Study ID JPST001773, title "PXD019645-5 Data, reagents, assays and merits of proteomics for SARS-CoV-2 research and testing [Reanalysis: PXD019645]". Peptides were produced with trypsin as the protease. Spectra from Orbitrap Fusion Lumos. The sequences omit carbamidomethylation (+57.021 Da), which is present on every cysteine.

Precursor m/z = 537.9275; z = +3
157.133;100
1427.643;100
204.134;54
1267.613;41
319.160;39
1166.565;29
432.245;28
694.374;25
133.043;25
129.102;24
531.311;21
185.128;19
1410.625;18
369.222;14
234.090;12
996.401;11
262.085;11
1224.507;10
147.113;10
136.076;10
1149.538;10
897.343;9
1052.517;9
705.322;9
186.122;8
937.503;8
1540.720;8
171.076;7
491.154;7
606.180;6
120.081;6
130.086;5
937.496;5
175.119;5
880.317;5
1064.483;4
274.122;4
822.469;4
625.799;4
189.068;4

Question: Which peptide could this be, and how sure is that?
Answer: ALCTNDDKYVIDGK [confident]

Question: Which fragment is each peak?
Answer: 129.102 (y1-H2O+); 130.086 (y1-NH3+); 133.043 (imm. C(cam)); 136.076 (imm. Y); 147.113 (y1+); 157.133 (a2+); 185.128 (b2+); 186.122 (y2-H2O+); 204.134 (y2+); 234.090 (CT-CO internal); 262.085 (CT internal); 274.122 (LC internal); 319.160 (y3+); 432.245 (y4+); 491.154 (CTND internal); 531.311 (y5+); 625.799 (y11-NH3++); 694.374 (y6+); 705.322 (y12-H2O++); 822.469 (y7+); 937.496 (y8+); 1052.517 (y9+); 1149.538 (y10-NH3+); 1166.565 (y10+); 1267.613 (y11+); 1410.625 (y12-NH3+); 1427.643 (y12+); 1540.720 (y13+)

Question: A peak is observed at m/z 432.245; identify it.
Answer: That peak, m/z 432.245, is y4+: the last 4 residues (IDGK), charge 1+.

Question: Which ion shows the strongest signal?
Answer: That's a2+ at m/z 157.133, in other words the first 2 residues (AL), charge 1+, minus CO.